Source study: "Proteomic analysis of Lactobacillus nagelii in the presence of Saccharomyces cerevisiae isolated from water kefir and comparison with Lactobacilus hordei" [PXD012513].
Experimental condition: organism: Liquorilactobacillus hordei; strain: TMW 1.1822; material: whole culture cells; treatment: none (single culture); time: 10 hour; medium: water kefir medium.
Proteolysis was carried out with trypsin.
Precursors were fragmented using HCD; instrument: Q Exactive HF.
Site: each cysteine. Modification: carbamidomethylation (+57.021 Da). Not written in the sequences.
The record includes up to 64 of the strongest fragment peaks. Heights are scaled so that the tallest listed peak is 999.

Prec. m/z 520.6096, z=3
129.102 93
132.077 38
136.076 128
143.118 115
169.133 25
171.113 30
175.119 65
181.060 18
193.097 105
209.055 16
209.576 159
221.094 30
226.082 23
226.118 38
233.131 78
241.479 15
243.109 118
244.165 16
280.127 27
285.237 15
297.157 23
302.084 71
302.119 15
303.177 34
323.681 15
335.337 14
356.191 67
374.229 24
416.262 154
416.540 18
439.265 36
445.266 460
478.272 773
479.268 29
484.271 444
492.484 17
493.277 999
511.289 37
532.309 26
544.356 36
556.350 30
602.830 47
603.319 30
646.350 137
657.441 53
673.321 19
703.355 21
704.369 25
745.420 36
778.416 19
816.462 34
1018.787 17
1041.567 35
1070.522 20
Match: NQIYPQAVNAEGKK
Confidence in the match: very likely
Modifications: none
Mass error: -2.2 ppm
Intensity explained: 15%
Backbone bonds with an ion: 7 of 13
Protein's organism: Liquorilactobacillus hordei
Neutral mass: 1558.807 Da
Order not fixed by the main ion series: N1-Q2, P5-Q6, A10-K14
Fragment ions: 129.10 -> y(1)-18; 136.08 -> Y immonium; 226.08 -> b(2)-17; 243.11 -> b(2); 323.68 -> y(6)^2; 356.19 -> b(3); 532.31 -> y(5); 602.83 -> y(11)^2; 646.35 -> y(6); 745.42 -> y(7); 816.46 -> y(8); 1041.57 -> y(10)